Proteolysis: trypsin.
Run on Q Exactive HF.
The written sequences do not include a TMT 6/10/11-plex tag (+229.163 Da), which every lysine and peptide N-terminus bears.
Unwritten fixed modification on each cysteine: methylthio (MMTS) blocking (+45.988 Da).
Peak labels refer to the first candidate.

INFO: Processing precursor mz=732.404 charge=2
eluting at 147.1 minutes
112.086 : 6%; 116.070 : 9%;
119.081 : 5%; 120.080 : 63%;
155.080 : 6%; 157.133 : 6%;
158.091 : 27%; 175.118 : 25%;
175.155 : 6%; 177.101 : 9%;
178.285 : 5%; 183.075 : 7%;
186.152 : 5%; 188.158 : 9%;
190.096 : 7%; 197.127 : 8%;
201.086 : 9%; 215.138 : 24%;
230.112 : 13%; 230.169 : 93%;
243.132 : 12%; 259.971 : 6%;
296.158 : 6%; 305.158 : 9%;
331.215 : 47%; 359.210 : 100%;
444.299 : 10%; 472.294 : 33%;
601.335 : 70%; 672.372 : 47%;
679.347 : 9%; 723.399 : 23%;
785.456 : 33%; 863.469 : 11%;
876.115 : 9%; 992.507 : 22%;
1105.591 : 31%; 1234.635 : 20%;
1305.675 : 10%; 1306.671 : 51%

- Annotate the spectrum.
  175.118 is y1 +R | 679.347 is y6 | 863.469 is y8 +AI | 992.507 is y9 +E | 1105.591 is y10 +I | 359.210 is b1 +E | 472.294 is b2 +I | 601.335 is b3 +E | 672.372 is b4 +A | 785.456 is b5 +I | 158.091 is y1-NH3 | 305.158 is y2-NH3 | 331.215 is a1 | 444.299 is a2 | 723.399 is p-H2O^2 | 183.075 is int. EA-H2O | 197.127 is int. IT-H2O | 201.086 is int. EA | 215.138 is int. IT | 230.112 is int. TQ | 243.132 is int. IE | 112.086 is immonium R-NH3 | 120.080 is immonium F | 230.169 is cleaved tag

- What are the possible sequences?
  {"EIEAITQAGFR": "confident"}

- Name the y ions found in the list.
  y1, y6, y8, y9 and y10.

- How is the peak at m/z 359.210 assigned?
  m/z 359.210 represents b1, namely the first residue (E), charge 1+.

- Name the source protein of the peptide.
  Beta-hexosaminidase subunit alpha (Hexa, Q641X3, Rattus norvegicus), residues 402 to 412.